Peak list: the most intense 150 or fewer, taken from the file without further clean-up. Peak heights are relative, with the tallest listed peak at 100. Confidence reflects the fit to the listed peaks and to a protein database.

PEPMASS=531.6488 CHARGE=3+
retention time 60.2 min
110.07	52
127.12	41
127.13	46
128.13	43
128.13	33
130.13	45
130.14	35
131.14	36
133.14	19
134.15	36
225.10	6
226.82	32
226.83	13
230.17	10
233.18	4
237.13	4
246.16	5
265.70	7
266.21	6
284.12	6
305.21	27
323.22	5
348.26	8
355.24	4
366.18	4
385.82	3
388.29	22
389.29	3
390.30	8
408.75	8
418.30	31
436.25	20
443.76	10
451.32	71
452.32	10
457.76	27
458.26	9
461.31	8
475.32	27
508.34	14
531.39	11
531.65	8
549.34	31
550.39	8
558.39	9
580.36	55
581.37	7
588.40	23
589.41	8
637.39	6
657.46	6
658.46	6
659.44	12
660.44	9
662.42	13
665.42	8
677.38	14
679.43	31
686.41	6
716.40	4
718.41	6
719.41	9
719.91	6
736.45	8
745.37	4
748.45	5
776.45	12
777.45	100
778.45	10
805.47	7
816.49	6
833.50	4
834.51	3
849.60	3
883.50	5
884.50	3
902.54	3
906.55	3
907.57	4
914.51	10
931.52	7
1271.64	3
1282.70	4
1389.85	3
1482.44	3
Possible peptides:
  [TMTpro]-MLIDHVEK[TMTpro] (prob. 99%)
Modifications: a TMTpro tag on the N-terminus and a TMTpro tag on K8
Calculated monoisotopic mass: 1591.9253 Da
Mass error: -0.5 ppm
Intensity explained: 65%
Bonds covered: 7 of 7
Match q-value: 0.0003
Order not fixed by the main ion series: none
Peak annotations:
mz,ion
110.07,imm H
127.12,tag reporter
127.13,tag reporter
128.13,tag reporter
128.13,tag reporter
130.13,tag reporter
130.14,tag reporter
131.14,tag reporter
133.14,tag reporter
134.15,tag reporter
237.13,int(HV)
305.21,whole tag
366.18,int(IDH)
408.75,y4++
436.25,b1
451.32,y1
452.32,y1 isotope
457.76,b5++
458.26,b5++ isotope
531.65,p+++
549.34,b2
580.36,y2
581.37,y2 isotope
662.42,b3
679.43,y3
777.45,b4
778.45,b4 isotope
816.49,y4
914.51,b5
931.52,y5

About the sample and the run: Digestion protease: trypsin. MS used: Orbitrap Fusion Lumos.